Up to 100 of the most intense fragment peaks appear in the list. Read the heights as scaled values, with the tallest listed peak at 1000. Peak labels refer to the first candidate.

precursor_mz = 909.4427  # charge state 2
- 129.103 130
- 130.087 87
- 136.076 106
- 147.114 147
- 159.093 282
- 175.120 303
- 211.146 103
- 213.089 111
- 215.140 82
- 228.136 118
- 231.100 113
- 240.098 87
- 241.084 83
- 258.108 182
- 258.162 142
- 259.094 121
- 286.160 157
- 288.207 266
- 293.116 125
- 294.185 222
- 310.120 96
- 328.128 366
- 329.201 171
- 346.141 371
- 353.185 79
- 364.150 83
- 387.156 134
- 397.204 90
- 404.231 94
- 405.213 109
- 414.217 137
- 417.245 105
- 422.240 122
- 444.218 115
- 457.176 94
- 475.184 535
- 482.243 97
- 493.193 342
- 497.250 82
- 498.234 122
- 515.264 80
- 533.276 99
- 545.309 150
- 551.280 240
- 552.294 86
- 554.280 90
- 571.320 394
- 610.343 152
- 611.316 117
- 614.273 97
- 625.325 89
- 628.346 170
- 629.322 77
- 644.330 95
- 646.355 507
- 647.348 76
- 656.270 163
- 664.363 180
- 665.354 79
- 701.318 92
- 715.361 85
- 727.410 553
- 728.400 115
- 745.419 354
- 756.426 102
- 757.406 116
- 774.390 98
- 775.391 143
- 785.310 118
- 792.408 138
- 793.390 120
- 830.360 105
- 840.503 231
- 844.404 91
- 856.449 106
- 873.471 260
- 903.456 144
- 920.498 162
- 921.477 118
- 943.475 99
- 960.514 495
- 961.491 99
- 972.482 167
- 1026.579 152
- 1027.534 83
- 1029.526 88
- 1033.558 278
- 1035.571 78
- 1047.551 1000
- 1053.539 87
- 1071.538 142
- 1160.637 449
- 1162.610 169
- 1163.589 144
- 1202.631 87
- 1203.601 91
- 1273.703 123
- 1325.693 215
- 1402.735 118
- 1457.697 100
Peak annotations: 129.103 y1-H2O, 130.087 y1-NH3, 136.076 Imm-Y, 147.114 y1, 294.185 y2, 346.141 b3-H2O, 364.150 b3, 404.231 y3-H2O, 405.213 y3-NH3, 422.240 y3, 475.184 b4-H2O, 493.193 b4, 533.276 y4-H2O, 551.280 y4, 646.355 y5-H2O, 647.348 y5-NH3, 664.363 y5, 775.391 y6-NH3, 785.310 b6, 903.456 y7-NH3, 920.498 y7, 1033.558 y8, 1162.610 y9, 1325.693 y10
ID: [Formyl]-FSTEYELQQLEQFK
Probability correct: 85%
Molecular formula: C83H120N18O28
Mass error: +10.4 ppm
Intensity explained: 28%
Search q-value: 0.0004
Source protein: Aminopeptidase N (ANPEP, P15144)
Location: 909-922
Organism: Homo sapiens
Measured neutral mass: 1816.871 Da

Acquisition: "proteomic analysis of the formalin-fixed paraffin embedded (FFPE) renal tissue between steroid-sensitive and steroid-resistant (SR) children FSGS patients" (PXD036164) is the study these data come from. Biological source: Homo sapiens. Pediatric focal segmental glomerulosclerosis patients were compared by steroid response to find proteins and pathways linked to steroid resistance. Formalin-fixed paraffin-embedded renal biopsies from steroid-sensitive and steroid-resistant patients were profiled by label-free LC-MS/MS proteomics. Experimental condition: material: kidney biopsy, formalin-fixed paraffin-embedded; clinical group: focal segmental glomerulosclerosis (children). Peptides were produced with trypsin as the protease. Tandem mass spectra were obtained on Q Exactive HF by means of HCD fragmentation.